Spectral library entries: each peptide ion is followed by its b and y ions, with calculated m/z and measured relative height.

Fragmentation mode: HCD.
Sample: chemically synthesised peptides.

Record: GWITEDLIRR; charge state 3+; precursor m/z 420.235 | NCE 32
productMz=175.12, I=18, assignment=y1
productMz=244.11, I=34, assignment=b2
productMz=279.20, I=28, assignment=y4(2+)
productMz=331.22, I=1, assignment=y2
productMz=336.71, I=13, assignment=y5(2+)
productMz=401.23, I=9, assignment=y6(2+)
productMz=444.30, I=2, assignment=y3
productMz=451.76, I=68, assignment=y7(2+)
productMz=508.30, I=100, assignment=y8(2+)
productMz=557.39, I=2, assignment=y4
productMz=672.42, I=3, assignment=y5
productMz=801.46, I=2, assignment=y6
productMz=902.51, I=2, assignment=y7

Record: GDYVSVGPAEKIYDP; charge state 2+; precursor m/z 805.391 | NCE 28
productMz=116.07, I=99, assignment=y1
productMz=231.10, I=78, assignment=y2
productMz=336.12, I=100, assignment=b3
productMz=435.19, I=25, assignment=b4
productMz=522.22, I=25, assignment=b5
productMz=621.29, I=17, assignment=b6
productMz=635.34, I=12, assignment=y5
productMz=678.31, I=10, assignment=b7
productMz=764.38, I=7, assignment=y6
productMz=776.88, I=85, assignment=y14(2+)
productMz=932.47, I=41, assignment=y8
productMz=989.49, I=91, assignment=y9
productMz=1088.56, I=22, assignment=y10
productMz=1103.54, I=7, assignment=b11
productMz=1175.59, I=44, assignment=y11
productMz=1216.62, I=27, assignment=b12
productMz=1379.68, I=35, assignment=b13
productMz=1494.71, I=39, assignment=b14

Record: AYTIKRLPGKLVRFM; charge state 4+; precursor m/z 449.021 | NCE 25
productMz=235.11, I=5, assignment=b2
productMz=333.19, I=3, assignment=y5(2+)
productMz=453.23, I=3, assignment=y3
productMz=474.28, I=2, assignment=y8(2+)
productMz=486.64, I=8, assignment=y12(3+)
productMz=520.33, I=100, assignment=y13(3+)
productMz=552.30, I=7, assignment=y4
productMz=564.85, I=6, assignment=b10(2+)
productMz=574.68, I=40, assignment=y14(3+)
productMz=608.87, I=1, assignment=y10(2+)
productMz=665.38, I=4, assignment=y5
productMz=672.92, I=9, assignment=y11(2+)
productMz=729.46, I=2, assignment=y12(2+)

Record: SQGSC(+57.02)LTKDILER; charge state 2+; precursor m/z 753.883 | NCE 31
productMz=175.12, I=69, assignment=y1
productMz=216.10, I=50, assignment=b2
productMz=273.12, I=22, assignment=b3
productMz=304.16, I=12, assignment=y2
productMz=360.15, I=12, assignment=b4
productMz=417.25, I=16, assignment=y3
productMz=530.33, I=46, assignment=y4
productMz=574.31, I=20, assignment=y9(2+)
productMz=617.83, I=33, assignment=y10(2+)
productMz=645.36, I=33, assignment=y5
productMz=646.34, I=100, assignment=y11(2+)
productMz=710.37, I=15, assignment=y12(2+)
productMz=773.45, I=31, assignment=y6
productMz=874.50, I=70, assignment=y7
productMz=977.44, I=18, assignment=b9
productMz=987.58, I=26, assignment=y8
productMz=1090.52, I=10, assignment=b10
productMz=1147.61, I=30, assignment=y9
productMz=1234.65, I=19, assignment=y10
productMz=1291.67, I=87, assignment=y11

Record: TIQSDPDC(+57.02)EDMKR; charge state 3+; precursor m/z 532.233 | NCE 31
productMz=175.12, I=11, assignment=y1
productMz=215.14, I=22, assignment=b2
productMz=303.21, I=3, assignment=y2
productMz=343.20, I=1, assignment=b3
productMz=419.68, I=9, assignment=y6(2+)
productMz=434.25, I=7, assignment=y3
productMz=477.19, I=4, assignment=y7(2+)
productMz=525.72, I=100, assignment=y8(2+)
productMz=549.28, I=7, assignment=y4
productMz=583.23, I=11, assignment=y9(2+)
productMz=626.75, I=16, assignment=y10(2+)
productMz=678.32, I=8, assignment=y5
productMz=690.78, I=16, assignment=y11(2+)
productMz=838.35, I=15, assignment=y6
productMz=953.38, I=8, assignment=y7
productMz=1050.43, I=24, assignment=y8
productMz=1165.46, I=4, assignment=y9

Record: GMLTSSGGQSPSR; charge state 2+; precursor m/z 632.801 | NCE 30
productMz=175.12, I=4, assignment=y1
productMz=189.07, I=33, assignment=b2
productMz=262.15, I=1, assignment=y2
productMz=302.15, I=23, assignment=b3
productMz=359.20, I=15, assignment=y3
productMz=388.19, I=2, assignment=y8(2+)
productMz=403.20, I=16, assignment=b4
productMz=431.70, I=5, assignment=y9(2+)
productMz=446.24, I=17, assignment=y4
productMz=482.23, I=12, assignment=y10(2+)
productMz=490.23, I=2, assignment=b5
productMz=538.77, I=8, assignment=y11(2+)
productMz=574.29, I=2, assignment=y5
productMz=577.27, I=2, assignment=b6
productMz=631.32, I=17, assignment=y6
productMz=688.34, I=56, assignment=y7
productMz=775.37, I=86, assignment=y8
productMz=862.40, I=100, assignment=y9
productMz=963.45, I=80, assignment=y10
productMz=1003.45, I=2, assignment=b11
productMz=1076.53, I=17, assignment=y11

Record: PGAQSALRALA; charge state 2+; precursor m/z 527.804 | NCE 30
productMz=155.08, I=50, assignment=b2
productMz=203.14, I=8, assignment=y2
productMz=226.12, I=63, assignment=b3
productMz=354.18, I=41, assignment=b4
productMz=391.22, I=24, assignment=b8(2+)
productMz=426.74, I=52, assignment=b9(2+)
productMz=430.28, I=18, assignment=y4
productMz=441.21, I=6, assignment=b5
productMz=483.28, I=73, assignment=b10(2+)
productMz=543.36, I=23, assignment=y5
productMz=614.40, I=36, assignment=y6
productMz=625.33, I=18, assignment=b7
productMz=701.43, I=100, assignment=y7
productMz=829.49, I=44, assignment=y8
productMz=852.47, I=13, assignment=b9
productMz=900.53, I=39, assignment=y9
productMz=957.55, I=85, assignment=y10

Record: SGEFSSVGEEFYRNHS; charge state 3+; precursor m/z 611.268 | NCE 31
productMz=106.05, I=9, assignment=y1
productMz=145.06, I=54, assignment=b2
productMz=243.11, I=7, assignment=y2
productMz=274.10, I=77, assignment=b3
productMz=357.15, I=3, assignment=y3
productMz=412.20, I=3, assignment=y6(2+)
productMz=421.17, I=7, assignment=b4
productMz=476.72, I=8, assignment=y7(2+)
productMz=508.20, I=3, assignment=b5
productMz=513.25, I=13, assignment=y4
productMz=541.24, I=6, assignment=y8(2+)
productMz=569.75, I=65, assignment=y9(2+)
productMz=619.28, I=40, assignment=y10(2+)
productMz=662.80, I=55, assignment=y11(2+)
productMz=676.32, I=16, assignment=y5
productMz=706.32, I=100, assignment=y12(2+)
productMz=779.85, I=65, assignment=y13(2+)
productMz=823.38, I=19, assignment=y6
productMz=844.37, I=8, assignment=y14(2+)
productMz=872.88, I=6, assignment=y15(2+)
productMz=952.43, I=15, assignment=y7
productMz=1081.47, I=7, assignment=y8
productMz=1138.49, I=35, assignment=y9
productMz=1237.56, I=4, assignment=y10
productMz=1324.59, I=4, assignment=y11

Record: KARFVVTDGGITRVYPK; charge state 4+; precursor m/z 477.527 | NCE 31
productMz=147.11, I=34, assignment=y1
productMz=200.14, I=1, assignment=b2
productMz=244.17, I=100, assignment=y2
productMz=252.16, I=4, assignment=b4(2+)
productMz=301.69, I=26, assignment=b5(2+)
productMz=351.23, I=30, assignment=b6(2+)
productMz=356.24, I=1, assignment=b3
productMz=369.20, I=1, assignment=y10(3+)
productMz=382.23, I=4, assignment=y6(2+)
productMz=401.75, I=8, assignment=b7(2+)
productMz=402.89, I=7, assignment=y11(3+)
productMz=407.23, I=11, assignment=y3
productMz=435.91, I=3, assignment=y12(3+)
productMz=438.77, I=3, assignment=y7(2+)
productMz=459.26, I=16, assignment=b8(2+)
productMz=467.28, I=12, assignment=y8(2+)
productMz=467.94, I=22, assignment=b13(3+)
productMz=487.77, I=5, assignment=b9(2+)
productMz=495.79, I=75, assignment=y9(2+)
productMz=500.96, I=23, assignment=b14(3+)
productMz=503.31, I=4, assignment=b4
productMz=506.30, I=4, assignment=y4
productMz=516.29, I=10, assignment=b10(2+)
productMz=553.30, I=63, assignment=y10(2+)
productMz=555.31, I=11, assignment=b15(3+)
productMz=569.99, I=4, assignment=y15(3+)
productMz=572.83, I=1, assignment=b11(2+)
productMz=587.67, I=7, assignment=b16(3+)
productMz=593.67, I=56, assignment=y16(3+)
productMz=602.38, I=25, assignment=b5
productMz=603.83, I=99, assignment=y11(2+)
productMz=653.36, I=12, assignment=y12(2+)
productMz=662.40, I=26, assignment=y5
productMz=701.45, I=10, assignment=b6
productMz=750.94, I=11, assignment=b14(2+)
productMz=763.45, I=10, assignment=y6
productMz=832.47, I=4, assignment=b15(2+)
productMz=933.55, I=1, assignment=y8
productMz=990.57, I=7, assignment=y9
productMz=1105.60, I=4, assignment=y10

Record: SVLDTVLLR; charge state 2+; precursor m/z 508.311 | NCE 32
productMz=175.12, I=7, assignment=y1
productMz=187.11, I=36, assignment=b2
productMz=288.20, I=4, assignment=y2
productMz=300.19, I=2, assignment=b3
productMz=401.29, I=11, assignment=y3
productMz=500.36, I=10, assignment=y4
productMz=601.40, I=39, assignment=y5
productMz=716.43, I=59, assignment=y6
productMz=829.51, I=100, assignment=y7

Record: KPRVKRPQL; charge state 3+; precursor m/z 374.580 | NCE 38
productMz=132.10, I=2, assignment=y1
productMz=260.16, I=1, assignment=y2
productMz=357.21, I=11, assignment=y3
productMz=448.79, I=5, assignment=y7(2+)
productMz=481.32, I=9, assignment=b4
productMz=497.32, I=100, assignment=y8(2+)
productMz=513.31, I=4, assignment=y4
productMz=641.41, I=9, assignment=y5
productMz=740.48, I=25, assignment=y6

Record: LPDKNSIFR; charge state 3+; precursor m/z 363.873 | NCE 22
productMz=175.12, I=1, assignment=y1
productMz=322.19, I=9, assignment=y2
productMz=382.72, I=5, assignment=y6(2+)
productMz=435.27, I=2, assignment=y3
productMz=440.24, I=10, assignment=y7(2+)
productMz=488.76, I=100, assignment=y8(2+)
productMz=522.30, I=3, assignment=y4
productMz=636.35, I=4, assignment=y5
productMz=764.44, I=2, assignment=y6
productMz=879.47, I=2, assignment=y7